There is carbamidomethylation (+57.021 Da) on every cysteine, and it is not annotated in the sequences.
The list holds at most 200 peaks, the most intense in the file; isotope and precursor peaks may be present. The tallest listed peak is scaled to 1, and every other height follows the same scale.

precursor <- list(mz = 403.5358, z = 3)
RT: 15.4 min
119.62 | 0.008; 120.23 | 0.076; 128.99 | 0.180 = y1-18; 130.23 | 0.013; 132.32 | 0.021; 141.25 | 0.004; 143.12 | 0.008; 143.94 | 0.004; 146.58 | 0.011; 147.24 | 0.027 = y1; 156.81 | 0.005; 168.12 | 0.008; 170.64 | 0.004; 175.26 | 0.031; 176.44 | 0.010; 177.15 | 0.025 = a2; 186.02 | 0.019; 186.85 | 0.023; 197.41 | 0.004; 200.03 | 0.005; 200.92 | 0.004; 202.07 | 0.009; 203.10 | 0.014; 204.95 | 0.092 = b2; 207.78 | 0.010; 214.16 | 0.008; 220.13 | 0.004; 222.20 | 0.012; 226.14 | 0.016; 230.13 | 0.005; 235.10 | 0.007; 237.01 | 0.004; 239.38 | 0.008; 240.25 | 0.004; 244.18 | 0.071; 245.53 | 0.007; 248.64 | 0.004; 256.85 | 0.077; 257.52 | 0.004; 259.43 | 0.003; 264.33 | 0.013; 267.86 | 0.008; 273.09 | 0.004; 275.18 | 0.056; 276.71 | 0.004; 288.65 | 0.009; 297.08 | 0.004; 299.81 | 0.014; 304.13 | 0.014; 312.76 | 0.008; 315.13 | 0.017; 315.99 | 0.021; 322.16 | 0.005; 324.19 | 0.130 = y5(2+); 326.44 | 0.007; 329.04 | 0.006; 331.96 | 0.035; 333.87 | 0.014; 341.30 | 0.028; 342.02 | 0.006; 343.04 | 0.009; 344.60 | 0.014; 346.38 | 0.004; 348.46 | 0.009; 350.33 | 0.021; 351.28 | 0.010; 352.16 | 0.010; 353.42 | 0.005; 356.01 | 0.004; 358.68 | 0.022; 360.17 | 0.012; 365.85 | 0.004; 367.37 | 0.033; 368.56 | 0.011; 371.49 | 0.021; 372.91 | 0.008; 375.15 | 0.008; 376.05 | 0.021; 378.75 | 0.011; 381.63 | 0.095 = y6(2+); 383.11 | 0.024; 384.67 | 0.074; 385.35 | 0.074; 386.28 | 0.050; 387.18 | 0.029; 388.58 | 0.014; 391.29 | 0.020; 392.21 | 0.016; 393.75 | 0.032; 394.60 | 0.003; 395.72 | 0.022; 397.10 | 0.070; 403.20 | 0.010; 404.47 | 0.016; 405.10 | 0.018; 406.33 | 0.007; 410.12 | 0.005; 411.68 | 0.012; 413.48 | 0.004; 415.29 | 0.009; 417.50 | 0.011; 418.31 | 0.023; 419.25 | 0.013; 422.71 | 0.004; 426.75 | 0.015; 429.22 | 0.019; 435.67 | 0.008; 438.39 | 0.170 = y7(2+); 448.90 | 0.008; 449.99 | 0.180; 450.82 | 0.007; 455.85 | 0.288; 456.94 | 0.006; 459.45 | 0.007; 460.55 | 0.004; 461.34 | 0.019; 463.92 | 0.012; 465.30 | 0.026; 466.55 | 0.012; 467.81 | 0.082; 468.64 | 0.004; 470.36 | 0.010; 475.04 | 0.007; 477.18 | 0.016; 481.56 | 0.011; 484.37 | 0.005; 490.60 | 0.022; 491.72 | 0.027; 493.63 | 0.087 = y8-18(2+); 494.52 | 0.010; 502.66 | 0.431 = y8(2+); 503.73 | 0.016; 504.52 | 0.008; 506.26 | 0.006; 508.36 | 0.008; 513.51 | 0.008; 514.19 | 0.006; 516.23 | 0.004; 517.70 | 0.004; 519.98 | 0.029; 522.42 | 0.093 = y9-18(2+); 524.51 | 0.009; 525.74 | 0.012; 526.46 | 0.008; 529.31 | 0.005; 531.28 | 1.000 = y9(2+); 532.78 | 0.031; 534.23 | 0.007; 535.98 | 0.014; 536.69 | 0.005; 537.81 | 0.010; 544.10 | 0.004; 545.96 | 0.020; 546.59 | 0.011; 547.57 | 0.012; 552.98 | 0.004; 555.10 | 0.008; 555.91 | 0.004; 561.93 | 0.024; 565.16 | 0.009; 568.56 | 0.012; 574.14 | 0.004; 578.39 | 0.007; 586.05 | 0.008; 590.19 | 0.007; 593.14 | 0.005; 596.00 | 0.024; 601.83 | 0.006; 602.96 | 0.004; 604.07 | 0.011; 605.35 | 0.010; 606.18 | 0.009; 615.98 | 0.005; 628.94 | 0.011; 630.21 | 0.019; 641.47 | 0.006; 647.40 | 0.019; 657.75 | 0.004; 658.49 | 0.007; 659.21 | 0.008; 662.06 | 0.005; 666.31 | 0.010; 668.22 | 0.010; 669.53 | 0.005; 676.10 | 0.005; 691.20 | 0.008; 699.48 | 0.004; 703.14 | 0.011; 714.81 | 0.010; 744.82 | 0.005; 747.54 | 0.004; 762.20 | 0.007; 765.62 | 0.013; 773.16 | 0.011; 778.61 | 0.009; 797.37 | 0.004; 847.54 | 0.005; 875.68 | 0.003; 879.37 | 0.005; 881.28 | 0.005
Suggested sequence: FGELDNERTK
Estimated confidence: confident, 99%
Chemical formula: C51H81N15O19; Calculated monoisotopic mass: 1207.5833 Da; Precursor error: +1.9 ppm; Intensity explained: 44%; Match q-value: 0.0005; Taxon: Trichococcus patagoniensis; Neutral mass: 1207.586 Da; Order taken from the database: N6-T9

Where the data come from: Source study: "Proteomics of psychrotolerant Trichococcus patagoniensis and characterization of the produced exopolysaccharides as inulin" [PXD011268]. Source species: Trichococcus patagoniensis. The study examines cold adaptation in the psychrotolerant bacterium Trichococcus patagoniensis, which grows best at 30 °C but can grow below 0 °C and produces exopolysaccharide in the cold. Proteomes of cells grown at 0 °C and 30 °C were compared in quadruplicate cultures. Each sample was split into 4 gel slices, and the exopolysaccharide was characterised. Sample details: strain: DSM 18806T; material: cells; treatment: growth at 30 °C; extract: French press lysate, in-gel tryptic digest; fraction: gel slice b. Proteins were cut into peptides with trypsin. Instrument: LTQ Orbitrap; fragmentation: CID. Fragments were measured at unit resolution, so match them within 0.5 m/z.